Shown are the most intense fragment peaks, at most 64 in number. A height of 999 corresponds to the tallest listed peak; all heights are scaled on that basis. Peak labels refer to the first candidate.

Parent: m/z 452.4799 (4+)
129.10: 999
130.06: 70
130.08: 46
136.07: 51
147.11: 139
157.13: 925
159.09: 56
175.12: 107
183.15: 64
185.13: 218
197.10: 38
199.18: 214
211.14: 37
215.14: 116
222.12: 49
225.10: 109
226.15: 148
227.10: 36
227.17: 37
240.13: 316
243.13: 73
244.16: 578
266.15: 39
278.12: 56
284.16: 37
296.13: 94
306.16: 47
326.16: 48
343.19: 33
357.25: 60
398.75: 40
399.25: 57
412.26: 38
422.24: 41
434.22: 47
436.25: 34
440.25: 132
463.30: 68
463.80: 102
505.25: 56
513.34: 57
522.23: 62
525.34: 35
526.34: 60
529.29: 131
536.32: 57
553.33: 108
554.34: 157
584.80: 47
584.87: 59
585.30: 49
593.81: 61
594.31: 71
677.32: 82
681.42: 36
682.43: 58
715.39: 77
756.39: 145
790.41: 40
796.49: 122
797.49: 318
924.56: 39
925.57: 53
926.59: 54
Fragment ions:
* 175.12 = y1
* 306.16 = y2
* 434.22 = y3
* 505.25 = y4
* 715.39 = y6
* 436.25 = y7++
* 529.29 = y8++
* 593.81 = y9++
* 756.39 = y12++
* 296.13 = b3
* 522.23 = b5
* 585.30 = y9-NH3++
* 278.12 = b3-H2O
* 159.09 = Imm-W
* 594.31 = y9++ 13C
Best match: ASHPEVEWRPIAQMR (probable, 90%)
Theoretical neutral mass: 1805.8995 Da
Share of listed intensity explained: 15%
Cleavages seen: 10 of 14
Source protein: Nucleotidyltransferase (NITMOv2_3727, A0A0K2GGZ5)
Residues: 61-75
Organism: Nitrospira moscoviensis
Stretches of unproven order: A1-H3, P4-E5, P10-I11

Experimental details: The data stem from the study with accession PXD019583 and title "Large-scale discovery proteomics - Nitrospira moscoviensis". Sample organism: Nitrospira moscoviensis. Conditions of this sample: run type: fraction series; strain: M-1; genome: NZ_CP011801.1; material: cells; medium: NOB mineral salts medium with nitrite; setting: membrane bioreactor, steady state; extract: soluble protein fraction, high pH reversed-phase fractionated; fraction: high pH fraction 6. The peptides result from digestion with trypsin. Instrument used: Q Exactive.